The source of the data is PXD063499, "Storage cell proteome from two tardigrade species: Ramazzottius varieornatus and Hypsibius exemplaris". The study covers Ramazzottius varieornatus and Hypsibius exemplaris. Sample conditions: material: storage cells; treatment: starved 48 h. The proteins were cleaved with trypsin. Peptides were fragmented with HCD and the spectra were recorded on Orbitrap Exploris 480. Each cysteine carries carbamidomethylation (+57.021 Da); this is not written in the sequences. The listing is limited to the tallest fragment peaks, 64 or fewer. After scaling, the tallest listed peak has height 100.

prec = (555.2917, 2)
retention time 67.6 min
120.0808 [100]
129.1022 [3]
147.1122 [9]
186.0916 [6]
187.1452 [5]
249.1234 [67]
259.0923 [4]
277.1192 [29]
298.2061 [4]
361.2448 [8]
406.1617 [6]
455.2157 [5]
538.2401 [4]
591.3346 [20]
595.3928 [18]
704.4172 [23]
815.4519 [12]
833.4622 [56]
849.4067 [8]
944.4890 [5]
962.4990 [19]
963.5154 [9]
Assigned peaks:
120.0808,Imm-F
129.1022,y1-H2O+
147.1122,y1+
249.1234,a2+
259.0923,EE internal
277.1192,b2+
361.2448,y3+
406.1617,b3+
591.3346,y5+
704.4172,y6+
815.4519,y7-H2O+
833.4622,y7+
944.4890,y8-H2O+
962.4990,y8+
Best match: FEELTETLK [99%]
Modifications: none
Molecular formula: C50H80N10O18
Theoretical neutral mass: 1108.5652 Da
Precursor error: +3.3 ppm
Backbone bonds with an ion: 6 of 8
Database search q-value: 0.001
Protein match: Eukaryotic translation initiation factor 3 subunit L (BV898_02214, A0A1W0X8J8)
Residues the ladder does not order: T5-E6, T7-L8